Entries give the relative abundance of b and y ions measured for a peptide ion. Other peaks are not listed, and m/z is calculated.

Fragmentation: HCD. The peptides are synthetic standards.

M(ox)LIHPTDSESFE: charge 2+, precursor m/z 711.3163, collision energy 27
148.060 54 y1
261.127 9 b2
295.129 89 y2
374.211 12 b3
382.161 12 y3
412.702 2 b7(2+)
456.218 5 b8(2+)
511.270 31 b4
520.740 16 b9(2+)
564.255 27 b10(2+)
637.790 6 b11(2+)
637.799 6 y11(2+)
709.370 6 b6
824.397 19 b7
911.429 15 b8
1040.472 56 b9
1048.422 5 y9
1127.504 100 b10
1161.506 5 y10
1274.572 19 b11
1274.590 19 y11

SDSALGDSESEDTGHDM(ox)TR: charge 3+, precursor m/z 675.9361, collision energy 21
175.119 1 y1
203.066 9 b2
290.098 7 b3
361.135 14 b4
417.182 1 y7(2+)
474.219 17 b5
531.241 2 b6
538.229 1 y4
582.733 3 y10(2+)
646.268 1 b7
647.254 4 y11(2+)
690.770 11 y12(2+)
744.790 2 b15(2+)
776.794 100 y14(2+)
833.336 44 y15(2+)
868.855 12 y16(2+)
912.371 16 y17(2+)

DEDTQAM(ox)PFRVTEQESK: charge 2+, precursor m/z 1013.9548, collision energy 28
147.113 20 y1
234.145 89 y2
245.077 13 b2
360.104 18 b3
363.187 25 y3
461.151 22 b4
491.246 35 y4
620.289 23 y5
660.247 50 b6
719.853 13 y12(2+)
721.336 20 y6
834.406 90 y14(2+)
891.920 18 y15(2+)
956.441 43 y16(2+)
976.506 14 y8
1051.404 14 b9
1220.627 100 y10
1306.573 17 b11
1438.699 16 y12
1793.765 23 b15

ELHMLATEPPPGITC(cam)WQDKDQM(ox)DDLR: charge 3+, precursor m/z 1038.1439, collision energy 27
175.119 3 y1
288.203 24 y2
380.193 34 b3
403.230 4 y3
511.233 23 b4
518.740 5 y8(2+)
624.317 25 b5
695.354 26 b6
793.351 7 y6
796.402 9 b7
813.338 3 y12(2+)
925.445 28 b8
981.466 3 b17(2+)
997.441 8 y16(2+)
1022.498 3 b9
1036.473 5 y8
1045.967 17 y17(2+)
1094.494 100 y18(2+)
1151.500 5 y9
1159.015 7 y19(2+)
1160.541 3 b20(2+)
1209.539 9 y20(2+)
1245.057 21 y21(2+)
1301.599 14 y22(2+)
1367.120 4 y23(2+)
1726.716 2 y13

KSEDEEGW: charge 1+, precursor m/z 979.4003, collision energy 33
205.097 25 y1
216.134 19 b2
262.119 25 y2
345.177 54 b3
391.161 10 y3
460.204 100 b4
520.204 3 y4
589.246 41 b5
635.231 2 y5
718.289 54 b6
764.273 2 y6
775.310 26 b7
851.305 3 y7

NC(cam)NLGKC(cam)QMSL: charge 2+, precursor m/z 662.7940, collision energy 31
132.102 10 y1
219.134 70 y2
275.081 100 b2
389.124 42 b3
488.210 10 b8(2+)
502.208 36 b4
559.229 7 b5
638.264 7 y5
766.359 8 y6
823.380 66 y7
847.355 7 b7
936.464 21 y8
975.414 28 b8
1050.507 20 y9
1106.454 7 b9

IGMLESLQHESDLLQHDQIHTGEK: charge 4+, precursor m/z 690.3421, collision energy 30
147.113 8 y1
171.113 16 b2
302.153 14 b3
333.177 3 y3
434.225 8 y4
532.760 8 y9(2+)
571.283 3 y5
629.638 4 y16(3+)
653.331 3 y11(2+)
672.324 4 y17(3+)
684.367 3 y6
709.873 9 y12(2+)
739.029 30 y19(3+)
782.044 42 y20(3+)
810.902 9 y14(2+)
812.426 7 y7
819.738 53 y21(3+)
863.419 30 y22(3+)
875.424 17 y15(2+)
882.426 100 y23(3+)
927.453 11 y8
943.953 30 y16(2+)
1007.982 8 y17(2+)
1064.512 18 y9
1064.525 18 y18(2+)
1108.041 13 y19(2+)
1172.562 4 y20(2+)
1192.571 3 y10

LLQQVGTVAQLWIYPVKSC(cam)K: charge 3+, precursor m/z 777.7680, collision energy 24
147.113 6 y1
227.175 13 b2
355.234 18 b3
394.175 8 y3
483.293 15 b4
582.361 17 b5
711.384 11 y11(2+)
718.392 24 y6
746.903 17 y12(2+)
796.437 10 y13(2+)
846.961 10 y14(2+)
875.471 100 y15(2+)
881.455 19 y7
925.006 38 y16(2+)
989.035 38 y17(2+)
994.539 17 y8
1053.064 32 y18(2+)

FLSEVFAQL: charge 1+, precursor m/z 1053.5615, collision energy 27
260.160 35 y2
261.160 15 b2
331.198 14 y3
348.192 11 b3
477.234 61 b4
478.266 44 y4
576.303 100 b5
577.334 20 y5
706.377 8 y6
723.371 61 b6
793.409 9 y7
794.408 79 b7
906.493 1 y8
922.467 54 b8

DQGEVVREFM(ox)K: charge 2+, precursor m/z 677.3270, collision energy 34
147.113 44 y1
244.093 100 b2
294.148 23 y2
301.114 39 b3
413.218 2 y6(2+)
430.157 28 b4
441.217 7 y3
457.222 2 b8(2+)
462.752 5 y7(2+)
527.273 4 y8(2+)
529.225 8 b5
555.784 20 y9(2+)
619.814 25 y10(2+)
726.360 21 y5
784.395 7 b7
825.429 32 y6
913.437 17 b8
924.497 33 y7
1053.540 12 y8
1060.506 20 b9
1110.561 64 y9
1207.541 7 b10

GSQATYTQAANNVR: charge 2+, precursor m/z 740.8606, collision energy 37
145.061 9 b2
175.119 38 y1
273.119 34 b3
274.187 12 y2
344.156 20 b4
388.230 11 y3
445.204 8 b5
502.273 22 y4
573.310 40 y5
608.267 1 b6
644.347 61 y6
709.315 1 b7
772.406 52 y7
873.454 100 y8
979.448 2 b10
1036.517 76 y9
1137.565 65 y10
1208.602 33 y11
1336.660 1 y12